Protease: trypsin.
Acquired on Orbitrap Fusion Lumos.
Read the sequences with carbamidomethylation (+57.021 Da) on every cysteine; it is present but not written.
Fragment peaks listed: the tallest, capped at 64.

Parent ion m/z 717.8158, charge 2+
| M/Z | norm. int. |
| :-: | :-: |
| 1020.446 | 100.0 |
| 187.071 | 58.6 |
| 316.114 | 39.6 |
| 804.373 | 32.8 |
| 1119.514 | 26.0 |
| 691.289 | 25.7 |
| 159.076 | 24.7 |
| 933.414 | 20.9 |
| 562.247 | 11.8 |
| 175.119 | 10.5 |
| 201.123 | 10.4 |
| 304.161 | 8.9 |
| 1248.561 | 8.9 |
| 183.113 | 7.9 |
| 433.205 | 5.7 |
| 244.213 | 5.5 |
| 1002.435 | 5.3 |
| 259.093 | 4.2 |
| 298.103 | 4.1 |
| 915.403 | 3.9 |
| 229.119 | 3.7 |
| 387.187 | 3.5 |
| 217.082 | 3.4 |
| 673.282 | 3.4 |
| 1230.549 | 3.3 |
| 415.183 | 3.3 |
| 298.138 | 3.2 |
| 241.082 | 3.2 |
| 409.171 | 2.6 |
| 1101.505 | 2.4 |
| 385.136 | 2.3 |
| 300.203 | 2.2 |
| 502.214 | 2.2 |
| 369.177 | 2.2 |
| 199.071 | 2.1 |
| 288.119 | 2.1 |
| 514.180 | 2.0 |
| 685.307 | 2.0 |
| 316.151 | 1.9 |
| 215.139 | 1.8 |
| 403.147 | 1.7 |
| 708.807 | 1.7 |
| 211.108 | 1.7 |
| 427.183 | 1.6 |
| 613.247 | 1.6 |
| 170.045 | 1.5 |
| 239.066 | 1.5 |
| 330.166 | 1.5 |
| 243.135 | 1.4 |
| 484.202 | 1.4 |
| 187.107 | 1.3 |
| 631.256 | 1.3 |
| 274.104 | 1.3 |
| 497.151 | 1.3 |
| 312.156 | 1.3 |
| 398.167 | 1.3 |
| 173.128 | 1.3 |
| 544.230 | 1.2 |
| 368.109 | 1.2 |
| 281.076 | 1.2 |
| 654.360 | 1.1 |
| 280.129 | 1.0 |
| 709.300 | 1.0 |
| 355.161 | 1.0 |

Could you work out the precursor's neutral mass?
Evaluating 2 × (m/z − 1.00728) gives 1433.617 Da.

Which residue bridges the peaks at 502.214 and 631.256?
Observed difference: 129.042. Matching residue: glutamate (E). Residue mass: 129.043.

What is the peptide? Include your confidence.
  GEEVSEIEEEER (confidence 0.99)

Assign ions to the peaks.
175.119 -> y1+, 304.161 -> y2+, 433.205 -> y3+, 562.247 -> y4+, 691.289 -> y5+, 804.373 -> y6+, 933.414 -> y7+, 1020.446 -> y8+, 1119.514 -> y9+, 1248.561 -> y10+, 187.071 -> b2+, 316.114 -> b3+, 415.183 -> b4+, 502.214 -> b5+, 631.256 -> b6+, 544.230 -> y4-H2O+, 673.282 -> y5-H2O+, 915.403 -> y7-H2O+, 1101.505 -> y9-H2O+, 1230.549 -> y10-H2O+, 298.103 -> b3-H2O+, 484.202 -> b5-H2O+, 613.247 -> b6-H2O+, 159.076 -> a2+, 288.119 -> a3+, 387.187 -> a4+, 708.807 -> parent-H2O++, 709.300 -> parent-NH3++, 187.107 -> internal VS, 199.071 -> internal SE-H2O, 201.123 -> internal EV-CO, 211.108 -> internal EV-H2O, 215.139 -> internal EI-CO, 217.082 -> internal SE, 229.119 -> internal EV, 241.082 -> internal EE-H2O, 243.135 -> internal EI, 259.093 -> internal EE, 298.138 -> internal EVS-H2O, 312.156 -> internal SEI-H2O, 316.151 -> internal EVS, 330.166 -> internal SEI

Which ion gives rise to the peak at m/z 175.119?
Ion y1+ is the peak at m/z 175.119: the last residue (R), charge 1+.

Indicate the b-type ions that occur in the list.
b2, b3, b4, b5 and b6.

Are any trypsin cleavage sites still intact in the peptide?
The peptide contains none.

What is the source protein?
SPRY domain-containing protein (EHI_166970, C4LY99), residues 142 to 153.